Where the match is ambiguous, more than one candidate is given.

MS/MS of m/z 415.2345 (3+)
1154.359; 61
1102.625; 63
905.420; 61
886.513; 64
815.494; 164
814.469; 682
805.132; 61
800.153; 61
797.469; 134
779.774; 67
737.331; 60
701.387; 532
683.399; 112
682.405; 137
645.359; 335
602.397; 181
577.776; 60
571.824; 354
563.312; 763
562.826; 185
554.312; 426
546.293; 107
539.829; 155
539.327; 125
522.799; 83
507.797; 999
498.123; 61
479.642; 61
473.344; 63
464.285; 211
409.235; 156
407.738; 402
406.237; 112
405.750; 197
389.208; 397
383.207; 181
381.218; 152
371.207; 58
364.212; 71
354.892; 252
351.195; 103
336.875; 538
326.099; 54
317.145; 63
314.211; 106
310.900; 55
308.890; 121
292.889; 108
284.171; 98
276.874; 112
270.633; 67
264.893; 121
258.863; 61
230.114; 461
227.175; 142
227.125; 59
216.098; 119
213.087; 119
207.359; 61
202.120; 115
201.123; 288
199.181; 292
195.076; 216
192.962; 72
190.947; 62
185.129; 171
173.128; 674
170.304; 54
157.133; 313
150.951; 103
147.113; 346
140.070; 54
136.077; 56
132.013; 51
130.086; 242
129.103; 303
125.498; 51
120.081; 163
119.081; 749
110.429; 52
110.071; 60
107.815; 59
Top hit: TQSILFNRHK
How sure: firm
Not ruled out: none found
PTMs: none
Molecular formula: C55H90N18O15
Precursor error: -1.3 ppm
Explained intensity: 53%
Protein: DnaJ homolog subfamily C member 13 (DNAJC13, O75165)
Protein's organism: Homo sapiens
Neutral mass: 1242.682 Da
Peak assignments:
- imm H, 110.071
- imm F, 120.081
- y1-H2O, 129.103
- y1-NH3, 130.086
- y1, 147.113
- SI-CO internal, 173.128
- IL-CO internal, 199.181
- SI internal, 201.123
- a2, 202.120
- b2-NH3, 213.087
- QS internal, 216.098
- IL internal, 227.175
- b2, 230.114
- y2, 284.171
- b3, 317.145
- y5²⁺, 351.195
- y6²⁺, 407.738
- precursor-H2O³⁺, 409.235
- y7²⁺, 464.285
- y8²⁺, 507.797
- y4, 554.312
- y9-H2O²⁺, 562.826
- y9-NH3²⁺, 563.312
- y9²⁺, 571.824
- y5, 701.387
- y6, 814.469

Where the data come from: Sample: Homo sapiens. The proteins were cleaved with trypsin. The peptide ions were fragmented by HCD.